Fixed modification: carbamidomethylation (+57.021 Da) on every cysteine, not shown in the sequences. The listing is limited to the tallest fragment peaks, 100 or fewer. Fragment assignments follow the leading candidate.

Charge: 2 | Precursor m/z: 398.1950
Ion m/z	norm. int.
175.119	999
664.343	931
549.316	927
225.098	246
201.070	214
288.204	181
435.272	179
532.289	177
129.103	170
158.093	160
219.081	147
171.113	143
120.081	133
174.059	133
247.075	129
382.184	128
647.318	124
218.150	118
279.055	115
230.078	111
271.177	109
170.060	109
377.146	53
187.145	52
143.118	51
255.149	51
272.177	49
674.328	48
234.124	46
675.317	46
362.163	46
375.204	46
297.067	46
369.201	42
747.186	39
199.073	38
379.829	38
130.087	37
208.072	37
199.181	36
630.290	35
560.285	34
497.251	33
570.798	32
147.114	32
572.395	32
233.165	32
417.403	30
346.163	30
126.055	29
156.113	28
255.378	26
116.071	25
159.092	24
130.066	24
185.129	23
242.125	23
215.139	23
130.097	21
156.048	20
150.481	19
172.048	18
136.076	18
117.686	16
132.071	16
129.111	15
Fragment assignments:
y1+	175.119
y2+	288.204
y3+	435.272
y4+	549.316
y5+	664.343
b2+	247.075
y1-NH3+	158.093
y2-NH3+	271.177
y4-NH3+	532.289
y5-NH3+	647.318
a2+	219.081
internal DN	230.078
internal NFL	375.204
internal DNF	377.146
immonium F	120.081
Proposed peptide: MDNFLR
Match confidence: confident
Next best: n/a
Mods: none
Elemental formula: C34H54N10O10S
Calculated mass: 794.3745 Da
Matched intensity: 62%
Bond coverage: 5 of 5
Species: Homo sapiens
Observed mass: 794.375 Da

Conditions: Organism of origin: Homo sapiens. Digest: trypsin. Fragmentation used: HCD.